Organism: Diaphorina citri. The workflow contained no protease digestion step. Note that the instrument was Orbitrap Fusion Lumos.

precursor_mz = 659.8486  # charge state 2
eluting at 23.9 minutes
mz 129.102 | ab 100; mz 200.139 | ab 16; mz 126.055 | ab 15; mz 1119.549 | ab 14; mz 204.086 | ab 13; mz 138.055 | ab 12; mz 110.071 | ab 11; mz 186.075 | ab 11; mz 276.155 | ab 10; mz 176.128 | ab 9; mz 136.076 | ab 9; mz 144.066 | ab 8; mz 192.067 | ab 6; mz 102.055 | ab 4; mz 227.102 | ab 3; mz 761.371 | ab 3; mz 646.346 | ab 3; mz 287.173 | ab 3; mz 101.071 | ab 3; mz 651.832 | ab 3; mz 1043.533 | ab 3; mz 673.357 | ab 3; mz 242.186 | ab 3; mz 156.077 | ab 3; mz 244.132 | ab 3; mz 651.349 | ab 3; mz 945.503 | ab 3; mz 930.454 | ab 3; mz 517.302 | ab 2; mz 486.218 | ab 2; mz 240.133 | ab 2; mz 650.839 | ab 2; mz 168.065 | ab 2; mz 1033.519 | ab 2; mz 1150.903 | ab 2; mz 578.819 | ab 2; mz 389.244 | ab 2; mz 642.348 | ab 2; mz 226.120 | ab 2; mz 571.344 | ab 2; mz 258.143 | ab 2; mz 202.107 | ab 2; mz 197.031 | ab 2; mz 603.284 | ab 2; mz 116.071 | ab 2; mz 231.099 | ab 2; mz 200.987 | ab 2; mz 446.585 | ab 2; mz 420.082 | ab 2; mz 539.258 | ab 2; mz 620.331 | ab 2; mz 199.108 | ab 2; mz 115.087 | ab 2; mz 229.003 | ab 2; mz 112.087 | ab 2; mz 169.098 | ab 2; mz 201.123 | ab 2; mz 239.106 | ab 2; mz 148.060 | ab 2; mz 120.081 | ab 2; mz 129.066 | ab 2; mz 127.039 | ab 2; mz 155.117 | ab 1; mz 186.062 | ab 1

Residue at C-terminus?
Glutamate, written E.

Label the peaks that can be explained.
148.060	y1
276.155	y2
389.244	y3
517.302	y4
646.346	y5
761.371	y6
945.503	y8
1119.549	y10
200.139	b2
287.173	b3
673.357	b7
930.454	b9
1043.533	b10
258.143	y2-H2O
650.839	prec-H2O^2
486.218	LDEQ internal
101.071	immonium Q
102.055	immonium E

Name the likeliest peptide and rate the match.
AKSSALDEQLKE (0.99)

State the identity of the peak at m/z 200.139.
It is b2 at m/z 200.139: the first 2 residues (AK), charge 1+.

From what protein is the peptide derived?
Troponin T isoform X4 (LOC103514096, A0A3Q0J8A6), residues 40 to 51.

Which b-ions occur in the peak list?
b2, b3, b7, b9 and b10.